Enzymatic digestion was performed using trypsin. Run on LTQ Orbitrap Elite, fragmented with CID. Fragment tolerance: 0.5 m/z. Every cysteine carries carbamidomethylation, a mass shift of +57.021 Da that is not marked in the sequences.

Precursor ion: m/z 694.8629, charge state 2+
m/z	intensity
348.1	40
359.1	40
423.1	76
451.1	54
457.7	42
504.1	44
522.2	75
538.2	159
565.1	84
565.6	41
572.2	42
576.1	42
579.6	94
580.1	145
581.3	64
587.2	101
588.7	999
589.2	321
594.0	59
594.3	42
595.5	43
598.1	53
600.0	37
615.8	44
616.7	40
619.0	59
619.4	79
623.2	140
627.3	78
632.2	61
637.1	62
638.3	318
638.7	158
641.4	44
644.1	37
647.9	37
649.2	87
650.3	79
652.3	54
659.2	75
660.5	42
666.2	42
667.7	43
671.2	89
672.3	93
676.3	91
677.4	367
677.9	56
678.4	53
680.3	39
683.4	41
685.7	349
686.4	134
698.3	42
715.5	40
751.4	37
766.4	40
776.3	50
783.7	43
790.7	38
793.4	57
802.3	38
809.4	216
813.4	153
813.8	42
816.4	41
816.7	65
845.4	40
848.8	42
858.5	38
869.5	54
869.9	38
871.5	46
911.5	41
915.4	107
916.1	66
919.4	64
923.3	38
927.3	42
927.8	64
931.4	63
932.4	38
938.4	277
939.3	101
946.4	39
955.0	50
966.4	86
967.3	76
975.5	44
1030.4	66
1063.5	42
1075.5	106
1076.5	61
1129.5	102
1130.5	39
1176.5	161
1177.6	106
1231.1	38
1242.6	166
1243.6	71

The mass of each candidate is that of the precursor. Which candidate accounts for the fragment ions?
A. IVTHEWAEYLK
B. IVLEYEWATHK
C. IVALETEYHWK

Choose A, IVTHEWAEYLK. Matching b and y ions: 16 for A, 5 for B and 6 for C.

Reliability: 99%
Fragment assignments: y5 (623.2), y6 (809.4), y7 (938.4), y8 (1075.5), y8++ (538.2), y9 (1176.5), y9++ (588.7), y10++ (638.3), b6 (766.4), b8 (966.4), b9 (1129.5), b10 (1242.6), p-H2O++ (685.7), y7 isotope (939.3), y8 isotope (1076.5), b9 isotope (1130.5), y9 isotope (1177.6), b10 isotope (1243.6)